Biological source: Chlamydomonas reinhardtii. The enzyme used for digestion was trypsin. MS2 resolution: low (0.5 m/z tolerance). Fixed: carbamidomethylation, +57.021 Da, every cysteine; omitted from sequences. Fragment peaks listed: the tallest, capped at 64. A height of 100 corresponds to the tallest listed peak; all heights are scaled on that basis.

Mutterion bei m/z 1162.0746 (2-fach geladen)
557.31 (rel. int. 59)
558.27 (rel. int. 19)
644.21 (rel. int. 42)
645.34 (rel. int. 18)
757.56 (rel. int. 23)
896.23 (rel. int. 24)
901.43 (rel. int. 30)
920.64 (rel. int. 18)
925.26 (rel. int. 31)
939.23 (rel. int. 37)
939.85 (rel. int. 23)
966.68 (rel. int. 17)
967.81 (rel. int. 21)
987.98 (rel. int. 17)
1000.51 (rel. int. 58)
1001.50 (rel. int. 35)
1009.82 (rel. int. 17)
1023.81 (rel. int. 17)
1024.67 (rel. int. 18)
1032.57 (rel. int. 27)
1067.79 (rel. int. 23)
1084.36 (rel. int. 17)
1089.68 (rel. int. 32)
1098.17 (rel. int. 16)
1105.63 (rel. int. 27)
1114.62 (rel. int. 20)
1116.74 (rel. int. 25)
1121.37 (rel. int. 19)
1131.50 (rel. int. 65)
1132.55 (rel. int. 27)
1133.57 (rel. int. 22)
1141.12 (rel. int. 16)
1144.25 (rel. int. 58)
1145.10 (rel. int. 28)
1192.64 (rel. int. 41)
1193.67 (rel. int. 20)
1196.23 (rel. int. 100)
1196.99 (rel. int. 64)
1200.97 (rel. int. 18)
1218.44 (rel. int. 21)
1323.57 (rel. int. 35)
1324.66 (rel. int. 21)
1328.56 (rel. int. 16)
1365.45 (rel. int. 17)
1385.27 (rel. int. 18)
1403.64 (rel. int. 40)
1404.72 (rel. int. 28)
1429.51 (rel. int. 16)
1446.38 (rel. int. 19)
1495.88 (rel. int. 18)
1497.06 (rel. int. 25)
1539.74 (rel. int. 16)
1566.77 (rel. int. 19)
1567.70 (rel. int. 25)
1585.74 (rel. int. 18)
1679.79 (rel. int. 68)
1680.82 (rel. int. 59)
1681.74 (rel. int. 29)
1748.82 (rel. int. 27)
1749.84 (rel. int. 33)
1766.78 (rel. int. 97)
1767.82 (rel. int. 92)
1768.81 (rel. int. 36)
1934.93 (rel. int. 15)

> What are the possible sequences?
RPTEVSCAVMSGQYLSPAELK
Confidence: confident

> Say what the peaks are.
y5 at 557.31, y5 iso1 at 558.27, y6 at 644.21, y6 iso1 at 645.34, y7 at 757.56, b8 at 901.43, y8 or y17++ at 920.64, b9 at 1000.51, b9 iso1 at 1001.50, b19++ at 1032.57, y10 at 1105.63, b10 at 1131.50, b10 iso1 at 1132.55, y11 at 1192.64, y11 iso1 at 1193.67, b11 at 1218.44, y12 at 1323.57, y12 iso1 at 1324.66, b13 at 1403.64, b14 at 1566.77, b15 at 1679.79, b15 iso1 at 1680.82, b16-H2O at 1748.82, b16 at 1766.78, b16 iso1 at 1767.82, b18 at 1934.93

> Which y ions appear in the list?
y5, y6, y7, y10, y11 and y12.